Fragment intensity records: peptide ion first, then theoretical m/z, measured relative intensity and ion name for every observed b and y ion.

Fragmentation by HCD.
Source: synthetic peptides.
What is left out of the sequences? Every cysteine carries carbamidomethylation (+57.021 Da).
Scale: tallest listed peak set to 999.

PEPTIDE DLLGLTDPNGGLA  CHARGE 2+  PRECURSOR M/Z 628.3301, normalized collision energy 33
1053.521 [213] [b11] 744.352 [48] [y8] 728.383 [114] [b7] 643.305 [90] [y7] 613.356 [89] [b6] 528.278 [477] [y6] 512.308 [158] [b5] 399.224 [495] [b4] 342.202 [313] [b3] 229.118 [999] [b2]
203.139 [358] [y2]

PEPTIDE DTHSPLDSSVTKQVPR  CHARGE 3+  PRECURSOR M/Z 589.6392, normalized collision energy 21
1140.517 [49] [b11] 775.918 [154] [y14^2+] 766.337 [205] [b7] 728.441 [123] [y6] 707.388 [999] [y13^2+] 663.872 [900] [y12^2+] 627.394 [64] [y5] 501.291 [461] [y9^2+] 499.299 [70] [y4] 441.173 [406] [b4]
364.724 [48] [y6^2+] 354.141 [229] [b3]

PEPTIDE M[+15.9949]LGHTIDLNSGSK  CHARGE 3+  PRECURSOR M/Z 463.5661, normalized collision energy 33
934.484 [157] [y9] 897.450 [25] [b8] 833.436 [187] [y8] 784.366 [116] [b7] 720.352 [999] [y7] 669.339 [18] [b6] 621.328 [67] [y12^2+] 605.325 [350] [y6] 564.786 [103] [y11^2+] 536.275 [72] [y10^2+]
506.250 [20] [b9^2+] 492.241 [586] [y5] 455.207 [65] [b4] 392.687 [49] [b7^2+] 378.198 [426] [y4] 318.148 [58] [b3] 303.166 [60] [y6^2+] 291.166 [195] [y3] 278.631 [32] [b5^2+] 261.127 [31] [b2]
234.145 [145] [y2] 228.107 [16] [b4^2+] 147.113 [204] [y1]

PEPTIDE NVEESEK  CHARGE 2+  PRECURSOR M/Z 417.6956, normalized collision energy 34
720.341 [204] [y6] 621.273 [999] [y5] 492.230 [470] [y4] 363.187 [713] [y3] 276.155 [226] [y2] 214.119 [155] [b2] 147.113 [882] [y1]

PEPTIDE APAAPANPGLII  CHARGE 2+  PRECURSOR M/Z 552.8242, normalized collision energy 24
973.547 [468] [b11] 860.462 [999] [b10] 747.378 [243] [b9] 245.186 [339] [y2] 132.102 [647] [y1]

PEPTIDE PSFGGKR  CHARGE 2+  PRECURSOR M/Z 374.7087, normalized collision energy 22
651.357 [999] [y6] 564.325 [784] [y5] 417.257 [299] [y4] 326.182 [232] [y6^2+] 185.092 [286] [b2] 175.119 [379] [y1]

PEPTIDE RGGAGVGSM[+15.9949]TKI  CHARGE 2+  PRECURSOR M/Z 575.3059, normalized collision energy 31
1018.510 [34] [b11] 993.503 [25] [y11] 890.415 [999] [b10] 789.367 [740] [b9] 652.333 [74] [y6] 642.332 [316] [b8] 595.312 [31] [y5] 555.300 [242] [b7] 509.759 [225] [b11^2+] 508.280 [36] [y4]
498.278 [388] [b6] 445.711 [76] [b10^2+] 399.210 [56] [b5] 395.187 [65] [b9^2+] 361.245 [197] [y3] 342.188 [68] [b4] 321.670 [37] [b8^2+] 278.154 [17] [b7^2+] 260.197 [444] [y2] 132.102 [30] [y1]

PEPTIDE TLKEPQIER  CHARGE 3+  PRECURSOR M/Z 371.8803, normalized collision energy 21
771.400 [83] [y6] 697.388 [61] [b6] 642.357 [197] [y5] 506.793 [315] [y8^2+] 472.277 [84] [b4] 450.251 [999] [y7^2+] 417.246 [314] [y3] 321.682 [67] [y5^2+] 304.162 [105] [y2] 215.139 [107] [b2]
175.119 [40] [y1]